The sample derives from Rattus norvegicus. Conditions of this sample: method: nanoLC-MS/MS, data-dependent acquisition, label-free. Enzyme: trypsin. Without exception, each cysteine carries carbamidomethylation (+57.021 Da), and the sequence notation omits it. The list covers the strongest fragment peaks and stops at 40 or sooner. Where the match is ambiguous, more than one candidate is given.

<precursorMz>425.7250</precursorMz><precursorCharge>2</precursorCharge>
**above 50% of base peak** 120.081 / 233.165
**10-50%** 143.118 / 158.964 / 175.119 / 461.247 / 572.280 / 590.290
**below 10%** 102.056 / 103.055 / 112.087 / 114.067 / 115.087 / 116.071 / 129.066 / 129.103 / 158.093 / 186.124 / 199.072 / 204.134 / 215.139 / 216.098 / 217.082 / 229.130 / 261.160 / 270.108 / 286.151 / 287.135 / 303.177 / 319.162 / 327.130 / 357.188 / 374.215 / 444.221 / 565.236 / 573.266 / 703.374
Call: FIESAGAR (very likely)
Mods: none
Formula: C37H59N11O12
Intensity explained: 81%
Backbone bonds with an ion: 6 of 7
Organism: Rattus norvegicus
Neutral mass: 849.435 Da
Marked peaks:
- 102.06: immonium E
- 112.09: immonium R-NH3
- 120.08: immonium F
- 129.07: int(AG)
- 158.09: y1-NH3
- 175.12: y1
- 199.07: int(ES-H2O)
- 216.10: int(SAG)
- 217.08: int(ES)
- 229.13: y2-NH3
- 233.17: a2
- 261.16: b2
- 286.15: y3-NH3
- 287.14: y6-NH3²⁺
- 303.18: y3
- 357.19: y4-NH3
- 374.22: y4
- 444.22: y5-NH3
- 461.25: y5
- 572.28: y6-H2O
- 573.27: y6-NH3
- 590.29: y6
- 703.37: y7